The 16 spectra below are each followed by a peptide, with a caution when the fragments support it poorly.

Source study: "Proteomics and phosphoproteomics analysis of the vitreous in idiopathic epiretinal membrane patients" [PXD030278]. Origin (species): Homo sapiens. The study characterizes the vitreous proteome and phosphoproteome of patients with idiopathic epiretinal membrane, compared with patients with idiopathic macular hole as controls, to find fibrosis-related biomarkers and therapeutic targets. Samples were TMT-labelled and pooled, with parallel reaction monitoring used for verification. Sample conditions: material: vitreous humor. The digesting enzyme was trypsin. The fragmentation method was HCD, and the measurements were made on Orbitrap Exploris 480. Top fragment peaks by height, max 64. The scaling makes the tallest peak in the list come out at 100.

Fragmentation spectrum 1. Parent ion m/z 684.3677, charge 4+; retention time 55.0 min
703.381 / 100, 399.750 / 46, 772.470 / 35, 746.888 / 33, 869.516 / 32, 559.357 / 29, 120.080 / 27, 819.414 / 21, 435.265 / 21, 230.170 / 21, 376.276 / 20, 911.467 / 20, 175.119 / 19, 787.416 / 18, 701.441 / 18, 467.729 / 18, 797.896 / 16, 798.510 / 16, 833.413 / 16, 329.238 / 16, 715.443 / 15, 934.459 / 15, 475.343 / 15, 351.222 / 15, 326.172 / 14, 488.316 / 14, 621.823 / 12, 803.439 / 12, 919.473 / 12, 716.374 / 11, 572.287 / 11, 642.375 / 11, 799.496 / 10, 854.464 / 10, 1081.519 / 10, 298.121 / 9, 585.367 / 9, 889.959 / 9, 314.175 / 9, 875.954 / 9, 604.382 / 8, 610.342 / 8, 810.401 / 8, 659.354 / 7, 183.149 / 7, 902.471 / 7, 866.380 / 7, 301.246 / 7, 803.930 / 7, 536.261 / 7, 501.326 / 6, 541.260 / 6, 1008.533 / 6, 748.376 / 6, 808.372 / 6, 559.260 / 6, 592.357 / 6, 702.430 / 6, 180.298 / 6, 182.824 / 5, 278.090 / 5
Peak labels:
175.12 y1
230.17 intact tag
301.25 a1
326.17 internal-DPL
329.24 b1
435.27 y9^2
488.32 y4
501.33 b3
559.36 y5
703.38 b5
715.44 y7
746.89 y16^2
772.47 y8
803.44 y17^2
869.52 y9
902.47 y19-H2O^2
911.47 y19^2
Candidate peptides:
#1 [+229.1629]-VTASDPLDTLGSEGALSPGGVASLLR and a sodium ion in place of a proton (+21.982 Da), position not fixed by the fragments | weak, 40%
#2 something unlisted | weak, 60%
Neutral mass: 2733.442 Da

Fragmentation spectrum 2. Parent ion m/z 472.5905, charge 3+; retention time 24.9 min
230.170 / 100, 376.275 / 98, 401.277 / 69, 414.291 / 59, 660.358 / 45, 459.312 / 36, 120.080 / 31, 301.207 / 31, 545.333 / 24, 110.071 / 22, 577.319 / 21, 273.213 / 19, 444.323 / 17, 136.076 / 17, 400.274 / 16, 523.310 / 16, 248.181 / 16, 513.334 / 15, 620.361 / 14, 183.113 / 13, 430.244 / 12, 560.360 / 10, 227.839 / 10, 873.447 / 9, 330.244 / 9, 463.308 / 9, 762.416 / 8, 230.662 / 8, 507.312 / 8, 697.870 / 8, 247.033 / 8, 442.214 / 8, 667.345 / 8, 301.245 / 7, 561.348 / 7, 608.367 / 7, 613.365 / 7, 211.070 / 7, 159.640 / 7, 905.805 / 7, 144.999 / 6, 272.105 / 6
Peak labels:
230.17 intact tag
273.21 a1
301.21 b1
376.28 y1
414.29 b2
459.31 y2-CH4SO
523.31 y2
545.33 b3
560.36 y3-CH4SO
660.36 b4
Candidate peptides:
#1 [+229.1629]-ALMDETM[+15.9949]K[+229.1629] as its M+3 isotope | very strong, 99%
Modified residues: a TMT 6/10/11-plex tag on the N-terminus, oxidation on M7 and a TMT 6/10/11-plex tag on K8
Protein's organism: Homo sapiens
Neutral mass: 1414.750 Da (M+3 peak)
Order taken from the database: E5-T6

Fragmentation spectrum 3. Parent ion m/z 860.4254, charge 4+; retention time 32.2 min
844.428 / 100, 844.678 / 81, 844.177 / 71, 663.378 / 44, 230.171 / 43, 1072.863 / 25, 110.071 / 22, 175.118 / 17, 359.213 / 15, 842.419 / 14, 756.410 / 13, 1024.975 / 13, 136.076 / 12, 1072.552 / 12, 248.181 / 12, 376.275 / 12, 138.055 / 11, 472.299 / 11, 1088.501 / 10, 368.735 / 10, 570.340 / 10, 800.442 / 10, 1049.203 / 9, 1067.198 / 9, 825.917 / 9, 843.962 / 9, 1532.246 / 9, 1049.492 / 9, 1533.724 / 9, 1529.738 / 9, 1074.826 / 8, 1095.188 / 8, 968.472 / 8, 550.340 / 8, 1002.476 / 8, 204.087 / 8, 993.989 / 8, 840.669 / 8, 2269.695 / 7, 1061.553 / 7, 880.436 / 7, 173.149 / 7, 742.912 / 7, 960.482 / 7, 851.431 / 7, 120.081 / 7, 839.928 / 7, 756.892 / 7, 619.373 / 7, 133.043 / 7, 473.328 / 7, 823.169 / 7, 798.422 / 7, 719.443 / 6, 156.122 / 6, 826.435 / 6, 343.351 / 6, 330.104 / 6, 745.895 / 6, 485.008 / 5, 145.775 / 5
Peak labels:
120.08 immonium F
133.04 immonium C(cam)
136.08 immonium Y
175.12 y1
230.17 intact tag
359.21 b1
368.74 y4^2
472.30 b2
570.34 b5^2
619.37 b3
663.38 b7^2
719.44 y4-NH3
756.41 b9^2
844.18 p-CH4SO^4
844.43 p-CH4SO^4 isotope
844.68 p-CH4SO^4 2nd isotope
993.99 b14-NH3^2
1002.48 b14^2
Candidate peptides:
#1 [+229.1629]-ELFYK[+229.1629]ADGESC[+57.0215]SASMM[+15.9949]YQEGK[+229.1629]FR as its M+1 isotope | weak, 55%
#2 [+229.1629]-ELFYK[+229.1629]ADGESC[+57.0215]SASM[+15.9949]MYQEGK[+229.1629]FR as its M+1 isotope | very weak, 35%
Protein's organism: Homo sapiens
Neutral mass: 3437.672 Da (M+1 peak)

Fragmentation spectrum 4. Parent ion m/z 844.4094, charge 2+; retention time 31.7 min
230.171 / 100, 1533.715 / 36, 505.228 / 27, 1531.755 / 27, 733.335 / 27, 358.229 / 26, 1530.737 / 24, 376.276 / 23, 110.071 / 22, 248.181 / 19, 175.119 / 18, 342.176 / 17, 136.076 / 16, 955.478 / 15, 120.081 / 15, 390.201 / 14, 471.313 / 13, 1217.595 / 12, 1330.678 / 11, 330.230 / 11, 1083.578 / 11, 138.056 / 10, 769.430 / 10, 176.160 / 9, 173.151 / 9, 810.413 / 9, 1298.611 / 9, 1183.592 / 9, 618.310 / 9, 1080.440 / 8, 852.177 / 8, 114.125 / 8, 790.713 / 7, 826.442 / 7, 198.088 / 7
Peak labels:
230.17 intact tag
376.28 y1
390.20 b1
505.23 b2
618.31 b3
733.34 b4
826.44 y4
955.48 y5
1080.44 b6
1183.59 y7
1298.61 y8
Candidate peptides:
#1 [+229.1629]-C[+57.0215]DIDEW[+31.9898]MTK[+229.1629] | strong, 85%
#2 something unlisted | very weak, 15%
Modified residues: a TMT 6/10/11-plex tag on the N-terminus, carbamidomethylation on C1, dioxidation on W6 and a TMT 6/10/11-plex tag on K9
Mass error: +2.6 ppm
Protein's organism: Homo sapiens
Neutral mass: 1686.804 Da
Order taken from the database: M7-T8

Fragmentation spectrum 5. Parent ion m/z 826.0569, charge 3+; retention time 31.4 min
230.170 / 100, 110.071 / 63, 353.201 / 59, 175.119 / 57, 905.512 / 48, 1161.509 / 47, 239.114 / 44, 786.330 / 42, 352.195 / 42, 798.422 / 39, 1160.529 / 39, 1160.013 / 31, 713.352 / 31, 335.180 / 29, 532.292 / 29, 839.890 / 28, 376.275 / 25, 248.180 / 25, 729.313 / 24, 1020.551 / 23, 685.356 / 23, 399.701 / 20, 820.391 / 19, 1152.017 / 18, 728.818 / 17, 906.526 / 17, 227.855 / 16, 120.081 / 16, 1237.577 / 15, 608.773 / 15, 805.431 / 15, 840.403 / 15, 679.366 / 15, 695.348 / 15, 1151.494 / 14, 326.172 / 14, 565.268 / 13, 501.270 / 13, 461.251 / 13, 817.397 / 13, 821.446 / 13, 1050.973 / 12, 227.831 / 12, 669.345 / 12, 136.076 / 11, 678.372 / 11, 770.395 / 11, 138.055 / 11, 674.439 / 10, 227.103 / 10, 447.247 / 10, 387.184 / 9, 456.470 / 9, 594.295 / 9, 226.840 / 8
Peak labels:
110.07 immonium H
120.08 immonium F
136.08 immonium Y
175.12 y1
230.17 intact tag
326.17 b5-H2O^2
335.18 b5^2
352.20 y6-H2O^2
399.70 b6^2
461.25 b3
532.29 b4
669.35 b5
728.82 b12^2
729.31 b12^2 isotope
786.33 b13^2
820.39 p-NH3^3
839.89 y15^2
905.51 y8
1020.55 y9
1237.58 y11-NH3
Candidate peptides:
#1 [+229.1629]-SGSAHEYSSSPDDAIFQSLAR with a sodium ion in place of a proton (+21.982 Da) (unlocalised) | weak, 40%
#2 something unlisted | weak, 60%
Neutral mass: 2475.149 Da

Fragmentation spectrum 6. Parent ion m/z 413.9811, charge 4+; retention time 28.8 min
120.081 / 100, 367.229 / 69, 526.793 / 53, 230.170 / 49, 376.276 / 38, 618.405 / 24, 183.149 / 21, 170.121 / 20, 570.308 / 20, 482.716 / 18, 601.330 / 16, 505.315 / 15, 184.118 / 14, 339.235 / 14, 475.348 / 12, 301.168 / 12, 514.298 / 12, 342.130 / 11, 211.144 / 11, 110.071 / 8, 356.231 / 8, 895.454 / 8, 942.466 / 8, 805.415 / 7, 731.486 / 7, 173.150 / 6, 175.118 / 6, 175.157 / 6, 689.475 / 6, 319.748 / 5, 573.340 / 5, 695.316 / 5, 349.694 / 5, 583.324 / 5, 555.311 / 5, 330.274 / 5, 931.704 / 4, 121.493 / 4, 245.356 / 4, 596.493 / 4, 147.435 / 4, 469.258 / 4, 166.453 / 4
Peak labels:
110.07 immonium H
120.08 immonium F
184.12 b1^2
230.17 intact tag
301.17 b3^2
339.24 a1
349.69 b4^2
367.23 b1
376.28 y1
469.26 y6-H2O^2
475.35 y2
482.72 b6^2
514.30 b2
526.79 y7^2
570.31 y8^2
573.34 a3
583.32 b3-H2O
601.33 b3
689.48 y4
Candidate peptides:
#1 [+229.1629]-HFSPEDLTVK[+229.1629] with a sodium ion in place of a proton (+21.982 Da); the site is not settled | strong, 90%
Protein's organism: Homo sapiens
Neutral mass: 1651.895 Da

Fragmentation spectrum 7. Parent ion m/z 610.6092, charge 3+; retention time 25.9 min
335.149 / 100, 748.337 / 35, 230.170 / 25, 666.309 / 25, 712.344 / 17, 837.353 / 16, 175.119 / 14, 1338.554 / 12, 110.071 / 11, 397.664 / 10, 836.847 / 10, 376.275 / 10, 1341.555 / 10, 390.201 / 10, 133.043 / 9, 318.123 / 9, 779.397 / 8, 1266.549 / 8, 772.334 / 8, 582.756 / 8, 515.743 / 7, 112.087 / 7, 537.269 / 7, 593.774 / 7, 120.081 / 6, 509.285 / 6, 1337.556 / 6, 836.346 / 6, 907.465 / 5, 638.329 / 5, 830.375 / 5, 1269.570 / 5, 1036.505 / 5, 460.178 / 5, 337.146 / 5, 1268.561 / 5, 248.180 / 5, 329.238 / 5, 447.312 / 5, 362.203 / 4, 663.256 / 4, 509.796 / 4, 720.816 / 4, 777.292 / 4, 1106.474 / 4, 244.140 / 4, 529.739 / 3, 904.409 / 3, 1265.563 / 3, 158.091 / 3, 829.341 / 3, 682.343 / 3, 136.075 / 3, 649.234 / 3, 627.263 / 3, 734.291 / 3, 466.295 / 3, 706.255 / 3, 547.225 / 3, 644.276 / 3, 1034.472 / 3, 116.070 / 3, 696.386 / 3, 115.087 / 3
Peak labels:
112.09 immonium R-NH3
120.08 immonium F
133.04 immonium C(cam)
158.09 y1-NH3
175.12 y1
230.17 intact tag
318.12 y2-NH3
335.15 y2
362.20 a1
390.20 b1
537.27 b2
547.23 y4
582.76 y10^2
627.26 y5-NH3
644.28 y5
666.31 b3
720.82 y12^2
772.33 y7
779.40 b4
907.47 b5
1265.56 b9-H2O
1266.55 b9-NH3
Candidate peptides:
#1 [+229.1629]-C[+57.0215]FELQEAGPPDC[+57.0215]R + a sodium ion in place of a proton (+21.982 Da) (site open) | strong, 90%
Protein's organism: Homo sapiens
Neutral mass: 1828.806 Da

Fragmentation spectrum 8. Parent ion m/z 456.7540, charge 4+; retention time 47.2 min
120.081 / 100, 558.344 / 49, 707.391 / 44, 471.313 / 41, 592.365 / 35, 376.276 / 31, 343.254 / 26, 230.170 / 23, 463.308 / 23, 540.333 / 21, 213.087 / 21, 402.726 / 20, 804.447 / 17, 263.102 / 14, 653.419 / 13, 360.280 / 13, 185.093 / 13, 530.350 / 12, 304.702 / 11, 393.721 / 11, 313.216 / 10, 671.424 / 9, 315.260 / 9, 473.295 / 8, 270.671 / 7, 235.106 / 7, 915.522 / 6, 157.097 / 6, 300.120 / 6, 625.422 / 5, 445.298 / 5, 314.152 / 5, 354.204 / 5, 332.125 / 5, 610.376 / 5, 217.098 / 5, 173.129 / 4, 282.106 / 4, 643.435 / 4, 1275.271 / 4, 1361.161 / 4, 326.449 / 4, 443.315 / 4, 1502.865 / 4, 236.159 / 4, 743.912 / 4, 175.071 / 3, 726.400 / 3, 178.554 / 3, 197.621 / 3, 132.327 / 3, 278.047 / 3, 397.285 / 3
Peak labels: no assignments
Candidate peptides: unidentified
Neutral mass: 1822.987 Da

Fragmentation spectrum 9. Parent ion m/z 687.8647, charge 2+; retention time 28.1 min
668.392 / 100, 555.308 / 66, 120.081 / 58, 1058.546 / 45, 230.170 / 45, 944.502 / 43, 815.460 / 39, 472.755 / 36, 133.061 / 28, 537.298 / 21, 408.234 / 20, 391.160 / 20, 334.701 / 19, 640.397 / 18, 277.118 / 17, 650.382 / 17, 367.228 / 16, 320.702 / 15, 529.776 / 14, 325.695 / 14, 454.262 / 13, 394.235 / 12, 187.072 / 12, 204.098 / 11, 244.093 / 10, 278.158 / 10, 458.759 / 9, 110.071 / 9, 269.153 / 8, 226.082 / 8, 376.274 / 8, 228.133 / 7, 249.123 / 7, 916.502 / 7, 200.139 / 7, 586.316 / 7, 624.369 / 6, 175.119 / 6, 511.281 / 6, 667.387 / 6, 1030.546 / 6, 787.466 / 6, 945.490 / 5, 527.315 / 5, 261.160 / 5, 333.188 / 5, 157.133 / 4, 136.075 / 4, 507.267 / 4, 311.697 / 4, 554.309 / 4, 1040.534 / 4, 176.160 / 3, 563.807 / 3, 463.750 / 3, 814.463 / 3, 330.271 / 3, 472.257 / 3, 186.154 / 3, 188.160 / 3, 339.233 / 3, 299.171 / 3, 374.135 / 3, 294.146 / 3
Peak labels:
110.07 immonium H
120.08 immonium F
133.06 y1
187.07 y2-NH3
200.14 internal-NL-CO
204.10 y2
226.08 internal-EN-H2O
228.13 internal-NL
230.17 intact tag
244.09 internal-EN
249.12 internal-FE-CO
261.16 internal-IF
277.12 internal-FE
299.17 y3-H2O
339.23 a1
367.23 b1
391.16 internal-FEN
408.23 b5^2
454.26 b2
463.75 b6-H2O^2
472.76 b6^2
527.32 a3
529.78 b7^2
537.30 b3-H2O
555.31 b3
586.32 b8^2
640.40 a4
650.38 b4-H2O
668.39 b4
787.47 a5
815.46 b5
916.50 a6
944.50 b6
1030.55 a7
1040.53 b7-H2O
1058.55 b7
Candidate peptides:
#1 [+229.1629]-HSTIFENLAN | very strong, 99%
Modified residues: a TMT 6/10/11-plex tag on the N-terminus
Mass error: +0.5 ppm
Protein's organism: Homo sapiens
Neutral mass: 1373.715 Da
Order taken from the database: none

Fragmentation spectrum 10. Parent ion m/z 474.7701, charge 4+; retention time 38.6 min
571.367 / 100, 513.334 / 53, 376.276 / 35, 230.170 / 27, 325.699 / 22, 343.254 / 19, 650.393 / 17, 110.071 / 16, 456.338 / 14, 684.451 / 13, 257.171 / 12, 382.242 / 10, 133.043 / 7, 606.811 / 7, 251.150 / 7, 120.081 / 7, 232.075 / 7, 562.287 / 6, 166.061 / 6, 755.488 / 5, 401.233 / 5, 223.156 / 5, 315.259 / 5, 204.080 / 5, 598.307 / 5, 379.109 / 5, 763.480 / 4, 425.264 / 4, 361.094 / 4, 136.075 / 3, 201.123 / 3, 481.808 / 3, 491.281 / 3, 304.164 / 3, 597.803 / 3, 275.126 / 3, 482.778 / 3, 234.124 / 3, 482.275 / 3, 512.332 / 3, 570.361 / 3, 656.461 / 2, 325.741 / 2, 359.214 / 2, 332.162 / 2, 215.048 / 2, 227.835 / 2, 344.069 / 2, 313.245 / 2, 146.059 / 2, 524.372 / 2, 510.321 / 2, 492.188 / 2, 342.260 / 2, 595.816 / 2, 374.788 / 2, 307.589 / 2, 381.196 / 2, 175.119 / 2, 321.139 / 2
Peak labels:
110.07 immonium H
133.04 immonium C(cam)
204.08 internal-AC[+57.0215]-CO
223.16 internal-IH-CO
230.17 intact tag
232.08 internal-AC[+57.0215]
251.15 internal-IH
257.17 y2^2
275.13 internal-HH
304.16 internal-W[+31.9898]I-CO
315.26 a1
325.70 y3^2
332.16 internal-W[+31.9898]I
343.25 b1
376.28 y1
379.11 internal-C[+57.0215]W[+31.9898]
381.20 y6^3
382.24 y4^2
456.34 b2
491.28 y5^2
492.19 internal-C[+57.0215]W[+31.9898]I
513.33 y2
571.37 b3
606.81 y7^2
650.39 y3
684.45 b4
755.49 b5
763.48 y4
Candidate peptides:
#1 [+229.1629]-LLDIAC[+57.0215]W[+31.9898]IHHK[+229.1629] | strong, 90%
Modified residues: a TMT 6/10/11-plex tag on the N-terminus, carbamidomethylation on C6, dioxidation on W7 and a TMT 6/10/11-plex tag on K11
Mass error: +1.0 ppm
Protein's organism: Homo sapiens
Neutral mass: 1895.051 Da
Order taken from the database: none

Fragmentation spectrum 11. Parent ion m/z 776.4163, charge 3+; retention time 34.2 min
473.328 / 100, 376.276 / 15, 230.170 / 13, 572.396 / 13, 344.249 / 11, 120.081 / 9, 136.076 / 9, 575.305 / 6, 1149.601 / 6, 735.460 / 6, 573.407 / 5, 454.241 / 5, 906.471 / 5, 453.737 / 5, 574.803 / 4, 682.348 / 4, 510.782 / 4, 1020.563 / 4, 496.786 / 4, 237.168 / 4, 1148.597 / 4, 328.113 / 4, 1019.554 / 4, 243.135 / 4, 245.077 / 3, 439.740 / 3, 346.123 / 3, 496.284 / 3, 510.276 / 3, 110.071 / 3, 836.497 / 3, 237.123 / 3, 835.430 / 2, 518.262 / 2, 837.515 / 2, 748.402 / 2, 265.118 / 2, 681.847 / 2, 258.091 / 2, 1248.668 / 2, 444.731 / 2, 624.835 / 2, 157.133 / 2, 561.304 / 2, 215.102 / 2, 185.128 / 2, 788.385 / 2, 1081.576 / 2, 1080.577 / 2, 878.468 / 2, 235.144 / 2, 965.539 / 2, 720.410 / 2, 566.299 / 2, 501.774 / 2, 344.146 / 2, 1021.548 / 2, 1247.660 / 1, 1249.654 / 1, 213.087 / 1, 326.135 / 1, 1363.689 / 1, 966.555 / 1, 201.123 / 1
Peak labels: no assignments
Candidate peptides: unidentified
Neutral mass: 2326.227 Da

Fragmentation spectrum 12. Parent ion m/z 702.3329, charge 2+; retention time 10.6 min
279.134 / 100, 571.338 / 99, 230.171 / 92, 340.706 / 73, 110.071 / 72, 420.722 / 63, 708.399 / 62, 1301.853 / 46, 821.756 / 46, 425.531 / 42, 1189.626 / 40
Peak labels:
110.07 immonium H
230.17 intact tag
279.13 y2
571.34 b3
708.40 b4
Candidate peptides:
#1 [+229.1629]-VQNHC[+57.0215]QEPY | weak, 50%
#2 something unlisted | weak, 50%
Neutral mass: 1402.651 Da

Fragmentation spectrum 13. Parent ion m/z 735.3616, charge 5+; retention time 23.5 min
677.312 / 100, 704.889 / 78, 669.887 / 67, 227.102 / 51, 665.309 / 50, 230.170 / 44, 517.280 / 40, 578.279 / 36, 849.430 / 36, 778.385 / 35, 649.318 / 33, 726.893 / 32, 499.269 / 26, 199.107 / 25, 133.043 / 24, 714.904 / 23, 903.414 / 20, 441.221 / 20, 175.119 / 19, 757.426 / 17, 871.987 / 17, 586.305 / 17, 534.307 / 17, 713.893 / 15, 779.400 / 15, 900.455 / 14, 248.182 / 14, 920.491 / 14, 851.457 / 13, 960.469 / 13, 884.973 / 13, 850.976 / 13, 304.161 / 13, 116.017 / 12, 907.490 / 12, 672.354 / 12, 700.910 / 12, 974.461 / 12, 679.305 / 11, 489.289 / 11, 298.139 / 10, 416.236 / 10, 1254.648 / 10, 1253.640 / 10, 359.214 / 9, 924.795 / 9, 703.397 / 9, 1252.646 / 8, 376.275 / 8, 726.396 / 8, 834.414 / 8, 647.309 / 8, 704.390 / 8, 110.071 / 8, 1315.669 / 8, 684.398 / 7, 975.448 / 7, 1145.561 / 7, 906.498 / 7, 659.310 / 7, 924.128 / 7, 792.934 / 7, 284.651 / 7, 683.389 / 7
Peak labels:
110.07 immonium H
133.04 immonium C(cam)
175.12 y1
230.17 intact tag
298.14 internal-PEA
304.16 y2
359.21 b1
416.24 b2
441.22 y3
489.29 a3
499.27 b3-H2O
517.28 b3
578.28 y4
647.31 y5-H2O
649.32 a4
659.31 b4-H2O
665.31 y5
677.31 b4
778.39 y6
834.41 y16^3
849.43 y7
900.46 y18^3
903.41 b6
924.13 y19^3
974.46 b7
Candidate peptides:
#1 [+229.1629]-EGTC[+57.0215]PEAPTDEC[+47.9847]K[+229.1629]PVK[+229.1629]WC[+57.0215]ALSHHER | moderate, 80%
#2 something unlisted | very weak, 20%
Neutral mass: 3671.772 Da

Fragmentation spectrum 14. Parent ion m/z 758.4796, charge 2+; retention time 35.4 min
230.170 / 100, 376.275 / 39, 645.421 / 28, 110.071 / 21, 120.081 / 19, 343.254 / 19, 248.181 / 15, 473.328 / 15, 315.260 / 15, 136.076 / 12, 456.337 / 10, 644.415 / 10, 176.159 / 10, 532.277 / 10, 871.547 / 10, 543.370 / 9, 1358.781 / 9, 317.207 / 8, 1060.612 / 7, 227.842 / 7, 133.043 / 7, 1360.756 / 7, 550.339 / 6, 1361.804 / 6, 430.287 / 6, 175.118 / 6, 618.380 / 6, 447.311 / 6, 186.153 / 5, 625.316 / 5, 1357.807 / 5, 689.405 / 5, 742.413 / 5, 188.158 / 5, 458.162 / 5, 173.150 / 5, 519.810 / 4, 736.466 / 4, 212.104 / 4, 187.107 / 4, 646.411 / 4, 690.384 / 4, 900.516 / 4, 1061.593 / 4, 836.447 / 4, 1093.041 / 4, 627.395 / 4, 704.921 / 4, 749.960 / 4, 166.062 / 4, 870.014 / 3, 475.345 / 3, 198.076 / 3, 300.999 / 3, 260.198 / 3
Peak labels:
230.17 intact tag
315.26 a1
343.25 b1
376.28 y1
430.29 y2-NH3
447.31 y2
456.34 b2
543.37 b3
627.40 y4-H2O
644.42 b4
749.96 p-NH3^2
871.55 b6
1060.61 y8
Candidate peptides:
#1 [+229.1629]-IISTLNPTAK[+229.1629] | very strong, 99%
Modified residues: a TMT 6/10/11-plex tag on the N-terminus and a TMT 6/10/11-plex tag on K10
Mass error: +0.6 ppm
Protein's organism: Homo sapiens
Neutral mass: 1514.945 Da
Order taken from the database: L5-N6, P7-T8

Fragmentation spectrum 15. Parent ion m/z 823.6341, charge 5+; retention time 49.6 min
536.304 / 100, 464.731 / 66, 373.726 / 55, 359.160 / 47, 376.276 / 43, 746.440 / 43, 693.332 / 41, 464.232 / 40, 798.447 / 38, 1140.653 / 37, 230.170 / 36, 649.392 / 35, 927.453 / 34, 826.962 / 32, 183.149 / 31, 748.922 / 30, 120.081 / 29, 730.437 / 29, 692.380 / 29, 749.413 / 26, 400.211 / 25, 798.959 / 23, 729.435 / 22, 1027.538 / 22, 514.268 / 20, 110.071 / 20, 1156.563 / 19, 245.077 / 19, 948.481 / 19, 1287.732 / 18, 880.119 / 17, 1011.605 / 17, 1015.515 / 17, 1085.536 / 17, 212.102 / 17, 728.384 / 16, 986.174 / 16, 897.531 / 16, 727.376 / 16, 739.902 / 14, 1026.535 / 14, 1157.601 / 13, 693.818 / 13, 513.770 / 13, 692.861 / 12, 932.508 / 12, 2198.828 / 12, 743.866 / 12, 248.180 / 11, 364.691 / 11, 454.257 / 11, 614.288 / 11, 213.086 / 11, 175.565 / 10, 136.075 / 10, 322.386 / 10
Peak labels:
110.07 immonium H
120.08 immonium F
136.08 immonium Y
230.17 intact tag
373.73 y4^2
376.28 y1
536.30 y2
649.39 y3
692.38 b8^2
739.90 b9-H2O^2
746.44 y4
748.92 b9^2
798.45 b10^2
826.96 b11^2
880.12 b19^3
932.51 b13^2
1085.54 b25^3
Candidate peptides:
#1 [+229.1629]-FSC[+57.0215]K[+229.1629]PGFTIVGPNSVQC[+57.0215]YHFGLSPDLPIC[+57.0215]K[+229.1629] as its M+1 isotope | strong, 90%
Modified residues: a TMT 6/10/11-plex tag on the N-terminus, carbamidomethylation on C3, a TMT 6/10/11-plex tag on K4, carbamidomethylation on C17, carbamidomethylation on C29 and a TMT 6/10/11-plex tag on K30
Protein's organism: Homo sapiens
Neutral mass: 4113.134 Da (M+1 peak)
Order taken from the database: F1-T8, P12-N13, S14-H19, F20-D25

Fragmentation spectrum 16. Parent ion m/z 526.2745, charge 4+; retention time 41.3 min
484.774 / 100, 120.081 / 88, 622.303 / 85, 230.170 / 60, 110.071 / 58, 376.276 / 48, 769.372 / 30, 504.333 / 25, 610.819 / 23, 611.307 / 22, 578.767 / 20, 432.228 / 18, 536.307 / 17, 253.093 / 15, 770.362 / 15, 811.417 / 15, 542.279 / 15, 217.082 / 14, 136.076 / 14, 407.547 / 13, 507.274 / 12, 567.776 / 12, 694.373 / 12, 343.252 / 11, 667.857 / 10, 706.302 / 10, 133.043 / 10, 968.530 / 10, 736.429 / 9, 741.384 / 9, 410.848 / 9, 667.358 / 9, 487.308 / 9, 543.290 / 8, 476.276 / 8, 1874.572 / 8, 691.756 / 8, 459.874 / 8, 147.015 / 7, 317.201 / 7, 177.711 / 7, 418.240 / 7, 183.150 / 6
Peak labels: no assignments
Candidate peptides: unidentified
Neutral mass: 2101.069 Da